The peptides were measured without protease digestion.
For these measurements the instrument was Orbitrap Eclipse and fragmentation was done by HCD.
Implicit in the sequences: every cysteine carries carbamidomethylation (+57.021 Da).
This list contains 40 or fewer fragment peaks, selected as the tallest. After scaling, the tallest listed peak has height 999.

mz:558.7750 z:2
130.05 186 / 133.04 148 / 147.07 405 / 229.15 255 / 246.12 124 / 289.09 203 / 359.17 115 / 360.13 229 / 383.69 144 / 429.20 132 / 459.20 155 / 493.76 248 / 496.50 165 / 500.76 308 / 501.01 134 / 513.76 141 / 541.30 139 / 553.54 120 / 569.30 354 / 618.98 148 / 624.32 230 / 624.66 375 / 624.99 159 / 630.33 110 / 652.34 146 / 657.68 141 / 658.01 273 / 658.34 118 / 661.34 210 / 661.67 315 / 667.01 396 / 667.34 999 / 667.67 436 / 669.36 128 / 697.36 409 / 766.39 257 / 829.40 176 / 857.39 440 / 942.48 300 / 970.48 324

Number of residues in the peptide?
Peptide length = 9 residues.

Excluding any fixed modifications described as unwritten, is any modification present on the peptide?
No, there is none to report.

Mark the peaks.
{"y1 +Q": 147.07, "y5": 661.34, "b3 +RDS": 359.17, "b5 +PI": 569.30, "b6 +Q": 697.36, "b7 +C": 857.39, "b7^2": 429.20, "b8 +I": 970.48, "a6": 669.36, "a7": 829.40, "a8": 942.48}

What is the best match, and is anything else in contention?
1. RDSPIQCIQ	firm, 99%

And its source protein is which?
Lactotransferrin (LTF, P02788), residues 58 to 66.

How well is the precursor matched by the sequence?
Calculation gives m/z 558.7769, hence an error of -3.5 ppm.